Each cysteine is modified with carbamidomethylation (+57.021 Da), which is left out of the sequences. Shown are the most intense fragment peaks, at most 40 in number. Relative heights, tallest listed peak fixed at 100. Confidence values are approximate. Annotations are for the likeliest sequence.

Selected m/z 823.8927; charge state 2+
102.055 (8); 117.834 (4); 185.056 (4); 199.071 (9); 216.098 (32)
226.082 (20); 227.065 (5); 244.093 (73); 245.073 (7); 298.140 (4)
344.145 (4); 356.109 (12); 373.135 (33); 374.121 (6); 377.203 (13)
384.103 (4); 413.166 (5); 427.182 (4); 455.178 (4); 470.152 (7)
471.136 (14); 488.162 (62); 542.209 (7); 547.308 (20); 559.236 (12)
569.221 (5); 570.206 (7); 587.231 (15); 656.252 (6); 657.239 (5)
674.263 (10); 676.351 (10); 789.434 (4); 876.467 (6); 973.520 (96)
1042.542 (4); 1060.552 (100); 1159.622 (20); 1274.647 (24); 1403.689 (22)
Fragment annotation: 377.203 = y_3 +TEK, 547.308 = y_5 +GL, 676.351 = y_6 +E, 789.434 = y_7 +L, 876.467 = y_8 +S, 973.520 = y_9 +P, 1060.552 = y_10 +S, 1159.622 = y_11 +V, 1274.647 = y_12 +D, 1403.689 = y_13 +E, 244.093 = b_2 +NE, 373.135 = b_3 +E, 488.162 = b_4 +D, 587.231 = b_5 +V, 674.263 = b_6 +S, 1042.542 = y_10-H2O, 226.082 = b_2-H2O, 227.065 = b_2-NH3, 356.109 = b_3-NH3, 470.152 = b_4-H2O, 471.136 = b_4-NH3, 569.221 = b_5-H2O, 570.206 = b_5-NH3, 656.252 = b_6-H2O, 657.239 = b_6-NH3, 216.098 = a_2, 559.236 = a_5, 344.145 = int(EDV), 374.121 = int(EED), 102.055 = immonium E
Ranked matches:
1. NEEDVSPSLEGLTEK: almost certain
Formula: C68H111N17O30
Monoisotopic mass: 1645.7683 Da
Precursor mass error: +1.6 ppm
From protein: Probable steroid-binding protein 3 (MP3, Q9SK39)
Protein positions: 62-76
Species: Arabidopsis thaliana
Order not fixed by the main ion series: N1-E2, G11-L12, T13-K15

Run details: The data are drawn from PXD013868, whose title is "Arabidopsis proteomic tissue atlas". Source species: Arabidopsis thaliana. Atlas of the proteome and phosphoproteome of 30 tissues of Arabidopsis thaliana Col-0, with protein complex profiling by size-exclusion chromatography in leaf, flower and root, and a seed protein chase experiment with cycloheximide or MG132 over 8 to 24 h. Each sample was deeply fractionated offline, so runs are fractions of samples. Conditions of this sample: strain: Columbia-0; genotype: wild type. The protease here was trypsin. For these measurements the instrument was Q Exactive HF and fragmentation was done by HCD.